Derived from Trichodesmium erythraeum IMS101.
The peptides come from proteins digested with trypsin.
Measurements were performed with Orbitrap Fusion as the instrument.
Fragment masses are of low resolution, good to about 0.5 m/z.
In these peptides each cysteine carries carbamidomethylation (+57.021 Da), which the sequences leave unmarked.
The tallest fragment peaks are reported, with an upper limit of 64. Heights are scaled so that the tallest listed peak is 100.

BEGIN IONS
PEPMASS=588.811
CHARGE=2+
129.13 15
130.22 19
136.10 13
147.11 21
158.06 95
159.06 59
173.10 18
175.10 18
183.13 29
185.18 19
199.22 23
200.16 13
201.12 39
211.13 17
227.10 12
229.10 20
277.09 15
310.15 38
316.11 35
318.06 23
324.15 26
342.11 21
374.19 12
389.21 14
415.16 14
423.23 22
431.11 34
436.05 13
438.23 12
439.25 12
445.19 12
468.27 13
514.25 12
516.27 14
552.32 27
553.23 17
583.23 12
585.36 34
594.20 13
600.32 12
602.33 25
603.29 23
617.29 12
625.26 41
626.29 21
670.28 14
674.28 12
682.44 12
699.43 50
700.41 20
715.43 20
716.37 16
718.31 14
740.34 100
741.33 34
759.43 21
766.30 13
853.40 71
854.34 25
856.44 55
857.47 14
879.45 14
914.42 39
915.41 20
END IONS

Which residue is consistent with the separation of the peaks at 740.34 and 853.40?
gap=113.06; residue=leucine or isoleucine (L/I); residue mass=113.08

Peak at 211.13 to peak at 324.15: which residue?
Measured gap 113.02 versus residue mass 113.08: a match to leucine or isoleucine (L/I).

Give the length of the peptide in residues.
The peptide has 10 residues.

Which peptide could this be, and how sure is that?
(-17.03)-QVILDSDLYK
Certainty: 99%

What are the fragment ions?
{"y1": 147.11, "y2": 310.15, "y3": 423.23, "y5": 625.26, "y6": 740.34, "y7": 853.40, "b2": 211.13, "b3": 324.15, "b5": 552.32, "a2": 183.13, "imm. Y": 136.10, "y5 isotope": 626.29, "y6 isotope": 741.33, "y7 isotope": 854.34}

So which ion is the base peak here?
The ion y6 gives the peak at m/z 740.34; it corresponds to the last 6 residues (DSDLYK), charge 1+.

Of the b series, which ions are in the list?
b2, b3 and b5.

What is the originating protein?
Anion-transporting ATPase (Tery_0875, Q117P6), residues 158 to 167.